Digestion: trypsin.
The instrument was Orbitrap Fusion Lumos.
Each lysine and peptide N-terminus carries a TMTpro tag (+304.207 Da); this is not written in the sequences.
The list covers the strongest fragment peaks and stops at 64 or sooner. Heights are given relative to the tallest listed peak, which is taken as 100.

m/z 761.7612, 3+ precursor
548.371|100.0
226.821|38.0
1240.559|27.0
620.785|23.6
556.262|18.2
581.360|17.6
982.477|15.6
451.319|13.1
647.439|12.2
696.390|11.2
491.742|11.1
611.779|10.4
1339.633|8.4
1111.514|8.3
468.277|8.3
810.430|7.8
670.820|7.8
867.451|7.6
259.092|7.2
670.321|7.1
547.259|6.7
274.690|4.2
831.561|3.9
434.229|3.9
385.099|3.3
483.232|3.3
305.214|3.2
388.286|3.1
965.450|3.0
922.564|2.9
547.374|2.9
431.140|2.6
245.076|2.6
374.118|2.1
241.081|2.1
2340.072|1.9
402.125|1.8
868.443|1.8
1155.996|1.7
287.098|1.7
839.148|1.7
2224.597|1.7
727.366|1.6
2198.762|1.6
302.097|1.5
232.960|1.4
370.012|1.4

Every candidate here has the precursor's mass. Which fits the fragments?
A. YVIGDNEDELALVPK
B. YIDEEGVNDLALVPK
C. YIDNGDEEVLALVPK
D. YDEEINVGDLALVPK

C = YIDNGDEEVLALVPK.

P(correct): 99%
Annotation:
y1: 451.319
y2: 548.371
y2++: 274.690
y3: 647.439
y5: 831.561
b1: 468.277
b2: 581.360
b3: 696.390
b4: 810.430
b5: 867.451
b6: 982.477
b7: 1111.514
b8: 1240.559
b9: 1339.633
b6-NH3: 965.450
int EE-H2O: 241.081
int DE: 245.076
int EE: 259.092
int DNG: 287.098
int GDE: 302.097
int DEE: 374.118
int DNGD: 402.125
int GDEE: 431.140
cleaved tag: 305.214